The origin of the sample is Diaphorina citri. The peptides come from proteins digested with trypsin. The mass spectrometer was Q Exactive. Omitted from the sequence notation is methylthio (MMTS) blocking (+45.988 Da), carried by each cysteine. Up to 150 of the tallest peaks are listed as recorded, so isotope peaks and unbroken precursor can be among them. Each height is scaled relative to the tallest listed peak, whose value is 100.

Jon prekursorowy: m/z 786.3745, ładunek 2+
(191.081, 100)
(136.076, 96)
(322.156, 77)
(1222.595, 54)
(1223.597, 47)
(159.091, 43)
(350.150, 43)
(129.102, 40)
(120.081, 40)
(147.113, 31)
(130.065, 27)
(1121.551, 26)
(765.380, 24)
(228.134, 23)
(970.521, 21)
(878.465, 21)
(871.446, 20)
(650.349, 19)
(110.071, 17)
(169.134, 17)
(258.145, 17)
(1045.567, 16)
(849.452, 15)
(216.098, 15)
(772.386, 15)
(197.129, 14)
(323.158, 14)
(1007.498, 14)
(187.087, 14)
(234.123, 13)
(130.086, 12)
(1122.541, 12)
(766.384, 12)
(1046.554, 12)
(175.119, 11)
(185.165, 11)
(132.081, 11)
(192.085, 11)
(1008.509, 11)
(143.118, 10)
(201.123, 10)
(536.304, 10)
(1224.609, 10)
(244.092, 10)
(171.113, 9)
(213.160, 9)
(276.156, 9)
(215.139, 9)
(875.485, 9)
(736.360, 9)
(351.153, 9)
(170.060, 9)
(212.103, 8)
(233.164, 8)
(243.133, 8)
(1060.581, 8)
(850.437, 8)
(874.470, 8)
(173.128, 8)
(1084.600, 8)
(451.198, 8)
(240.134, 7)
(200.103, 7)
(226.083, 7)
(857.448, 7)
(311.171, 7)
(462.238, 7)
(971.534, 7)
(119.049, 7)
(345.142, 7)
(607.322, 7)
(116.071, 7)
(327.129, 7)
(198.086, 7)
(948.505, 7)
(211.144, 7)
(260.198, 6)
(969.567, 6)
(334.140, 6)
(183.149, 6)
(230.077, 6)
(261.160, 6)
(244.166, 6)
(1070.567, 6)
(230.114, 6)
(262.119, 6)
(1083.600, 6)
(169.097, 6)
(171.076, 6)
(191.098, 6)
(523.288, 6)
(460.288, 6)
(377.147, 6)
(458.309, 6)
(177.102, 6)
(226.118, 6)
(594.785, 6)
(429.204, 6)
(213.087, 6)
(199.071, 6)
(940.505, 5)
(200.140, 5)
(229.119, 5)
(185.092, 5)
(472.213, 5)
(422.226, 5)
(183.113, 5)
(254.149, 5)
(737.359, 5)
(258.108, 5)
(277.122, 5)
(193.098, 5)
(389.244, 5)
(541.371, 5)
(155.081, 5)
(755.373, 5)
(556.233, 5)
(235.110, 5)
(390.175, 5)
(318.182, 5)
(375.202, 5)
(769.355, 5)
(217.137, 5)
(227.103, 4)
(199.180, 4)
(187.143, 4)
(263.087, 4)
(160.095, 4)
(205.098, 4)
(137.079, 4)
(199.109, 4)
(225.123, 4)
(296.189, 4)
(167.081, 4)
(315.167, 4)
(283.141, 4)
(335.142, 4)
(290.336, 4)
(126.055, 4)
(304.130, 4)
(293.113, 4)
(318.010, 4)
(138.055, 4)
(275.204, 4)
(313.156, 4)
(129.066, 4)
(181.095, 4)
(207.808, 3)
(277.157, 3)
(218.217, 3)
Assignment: YWTNELDNFLEK - 0.99
Elemental formula: C73H102N16O23 | Calculated monoisotopic mass: 1570.7304 Da | Precursor mass error: +2.6 ppm | Share of listed intensity explained: 43% | Bond coverage: 10 of 11 | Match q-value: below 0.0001 | Taxon: Diaphorina citri | Precursor neutral mass: 1570.734 Da | Order not fixed by the main ion series: Y1-W2
Fragment ions: 120.081 (F immonium), 129.102 (y1-18), 130.086 (y1-17), 136.076 (Y immonium), 137.079 (Y immonium iso1), 147.113 (y1), 159.091 (W immonium), 160.095 (W immonium iso1), 258.145 (y2-18), 276.156 (y2), 277.157 (y2 iso1), 322.156 (a2), 323.158 (a2 iso1), 327.129 (internal-TNE-18), 345.142 (internal-TNE), 350.150 (b2), 351.153 (b2 iso1), 375.202 (internal-NFL), 377.147 (internal-DNF), 389.244 (y3), 451.198 (b3), 536.304 (y4), 650.349 (y5), 765.380 (y6), 766.384 (y6 iso1), 878.465 (y7), 1007.498 (y8), 1008.509 (y8 iso1), 1121.551 (y9), 1222.595 (y10), 1223.597 (y10 iso1), 1224.609 (y10 iso2)